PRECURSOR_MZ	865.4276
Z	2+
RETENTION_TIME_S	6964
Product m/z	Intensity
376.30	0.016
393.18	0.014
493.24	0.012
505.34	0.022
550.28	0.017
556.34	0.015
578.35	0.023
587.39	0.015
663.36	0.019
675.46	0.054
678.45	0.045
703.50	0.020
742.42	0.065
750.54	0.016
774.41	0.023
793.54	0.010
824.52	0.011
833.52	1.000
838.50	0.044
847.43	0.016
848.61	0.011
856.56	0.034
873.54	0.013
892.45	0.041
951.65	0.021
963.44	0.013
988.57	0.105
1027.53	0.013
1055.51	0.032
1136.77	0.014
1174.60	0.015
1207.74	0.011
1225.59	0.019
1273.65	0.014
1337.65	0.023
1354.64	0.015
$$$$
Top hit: (tmt)-YYFAVDTM(ox)YVGR
Reliability: near certain, 99%
PTMs: a TMT 6/10/11-plex tag on the N-terminus and oxidation on M8 | Theoretical neutral mass: 1728.8384 Da | Precursor mass error: +1.3 ppm | Cleavages seen: 3 of 11 | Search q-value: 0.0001 | Species: Homo sapiens | Residues whose order the peaks leave open: Y2-A4, V5-D6, T7-R12
Interpreted peaks: b6 at 988.57, y6 at 742.42, a3 at 675.46, b4 at 774.41, y11 at 1337.65, y9-H2O++ at 505.34

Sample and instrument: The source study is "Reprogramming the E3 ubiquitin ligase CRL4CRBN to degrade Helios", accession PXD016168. Source organism: Homo sapiens. Sample details: run type: fraction series; strain: Jurkat; material: cells; health: T-cell acute lymphoblastic leukemia cell line; time: 4 hours; tmt channels: vehicle (DMSO) x3, ALV1 1 µM, ALV2 1 µM; fraction: 8. Digestion was done with trypsin. Fragmentation: CID; instrument: Orbitrap Fusion Lumos. The fragment scans are low resolution (about ±0.5 m/z).